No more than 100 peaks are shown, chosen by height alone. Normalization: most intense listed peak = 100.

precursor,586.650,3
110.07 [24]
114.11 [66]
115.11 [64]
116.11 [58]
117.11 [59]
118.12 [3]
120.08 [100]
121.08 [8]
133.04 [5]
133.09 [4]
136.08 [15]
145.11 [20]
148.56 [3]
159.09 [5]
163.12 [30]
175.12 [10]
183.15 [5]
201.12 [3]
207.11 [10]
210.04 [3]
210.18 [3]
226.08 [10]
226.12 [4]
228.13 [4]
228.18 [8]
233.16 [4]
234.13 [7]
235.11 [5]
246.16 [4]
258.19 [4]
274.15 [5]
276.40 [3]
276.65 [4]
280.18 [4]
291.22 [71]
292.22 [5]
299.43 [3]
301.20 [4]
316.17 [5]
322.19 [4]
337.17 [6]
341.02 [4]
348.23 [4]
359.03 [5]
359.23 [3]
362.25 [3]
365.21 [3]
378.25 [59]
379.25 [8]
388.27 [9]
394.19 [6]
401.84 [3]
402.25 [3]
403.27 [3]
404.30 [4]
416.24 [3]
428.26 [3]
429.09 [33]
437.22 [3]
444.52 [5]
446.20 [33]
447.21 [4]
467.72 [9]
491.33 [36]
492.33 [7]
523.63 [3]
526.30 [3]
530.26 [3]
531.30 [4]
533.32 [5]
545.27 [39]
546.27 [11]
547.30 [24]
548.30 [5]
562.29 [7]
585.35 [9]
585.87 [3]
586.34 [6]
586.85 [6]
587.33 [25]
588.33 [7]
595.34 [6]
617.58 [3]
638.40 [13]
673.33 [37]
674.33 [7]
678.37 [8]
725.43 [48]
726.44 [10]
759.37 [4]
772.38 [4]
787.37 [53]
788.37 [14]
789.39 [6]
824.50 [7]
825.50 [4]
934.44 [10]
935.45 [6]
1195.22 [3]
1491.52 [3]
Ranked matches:
  (+144.10)-DADVQNFVSFISK(+144.10) | 0.99
Molecular formula: C74[13C]6H124N18[15N]2O24 | Calculated mass: 1756.9239 Da | Intensity explained: 67% | Protein: Enoyl-CoA delta isomerase 1, mitochondrial (ECI1, P42126) | Position in protein: 271-283 | Organism: Homo sapiens
Fragment matches: 114.11 reporter ion, 115.11 reporter ion, 116.11 reporter ion, 117.11 reporter ion, 118.12 reporter ion 13C, 120.08 imm(F), 121.08 imm(F) 13C, 145.11 cleaved tag, 201.12 int(IS), 207.11 int(SF-CO), 228.13 int(VQ), 235.11 int(SF), 291.22 y1, 292.22 y1 13C, 378.25 y2, 379.25 y2 13C, 446.20 b3, 447.21 b3 13C, 491.33 y3, 545.27 b4, 546.27 b4 13C, 638.40 y4, 673.33 b5, 674.33 b5 13C, 725.43 y5, 726.44 y5 13C, 787.37 b6, 788.37 b6 13C, 824.50 y6, 825.50 y6 13C, 934.44 b7, 935.45 b7 13C

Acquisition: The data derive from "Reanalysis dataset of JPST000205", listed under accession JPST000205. Source species: Homo sapiens. Recorded for this sample: strain: HCT116; material: cells; health: colorectal cancer; itraq mix: metastatic clone (116, 117) vs non-metastatic parent clone (114, 115). Cleaved with trypsin. Spectrometer: LTQ Orbitrap Velos.